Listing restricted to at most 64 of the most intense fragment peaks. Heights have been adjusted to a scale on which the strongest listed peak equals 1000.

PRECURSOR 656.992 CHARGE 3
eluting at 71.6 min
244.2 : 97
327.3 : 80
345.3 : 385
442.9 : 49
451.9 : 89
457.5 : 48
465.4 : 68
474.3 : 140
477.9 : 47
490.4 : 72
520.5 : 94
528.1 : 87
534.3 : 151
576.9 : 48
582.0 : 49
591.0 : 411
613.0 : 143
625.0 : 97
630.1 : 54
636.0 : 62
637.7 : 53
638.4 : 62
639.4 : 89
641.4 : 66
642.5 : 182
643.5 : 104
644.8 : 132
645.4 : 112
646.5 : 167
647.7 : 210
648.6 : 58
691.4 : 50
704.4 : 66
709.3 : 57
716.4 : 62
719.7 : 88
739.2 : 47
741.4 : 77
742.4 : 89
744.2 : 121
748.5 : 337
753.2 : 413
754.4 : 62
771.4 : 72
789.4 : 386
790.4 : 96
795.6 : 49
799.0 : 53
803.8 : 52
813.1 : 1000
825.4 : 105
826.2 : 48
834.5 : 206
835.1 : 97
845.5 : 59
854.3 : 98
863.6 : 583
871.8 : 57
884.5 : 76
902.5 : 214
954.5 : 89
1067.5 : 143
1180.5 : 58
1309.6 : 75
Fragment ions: y2 = 244.2, y3 = 345.3, y4 = 474.3, y6 = 789.4, y7 = 902.5, y7 2+ = 451.9, y11 2+ = 704.4, y12 2+ = 753.2, y13 2+ = 834.5, b8 = 954.5, b8 2+ = 477.9, b9 = 1067.5, b9 2+ = 534.3, b10 = 1180.5, b10 2+ = 591.0, b11 = 1309.6, b12 2+ = 748.5, b13 2+ = 813.1, b14 2+ = 863.6, y6-H2O = 771.4, y7-H2O = 884.5, b11-H2O 2+ = 646.5, y6 iso1 = 790.4
Interpretation: DGEYPTKYLLEWETPK (99%)
Modified residues: none; Chemical formula: C92H133N19O29; Theoretical neutral mass: 1967.9517 Da; Backbone bonds with an ion: 10 of 15; Order not fixed by the main ion series: D1-E3, T6-Y8, P15-K16

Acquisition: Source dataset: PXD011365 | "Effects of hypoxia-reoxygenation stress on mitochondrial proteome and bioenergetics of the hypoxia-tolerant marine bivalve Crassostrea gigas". Sample origin: Magallana gigas. Conditions of this sample: material: gill mitochondria. The peptides result from digestion with trypsin. Fragment ions were generated by CID. Fragment masses are of low resolution, good to about 0.5 m/z.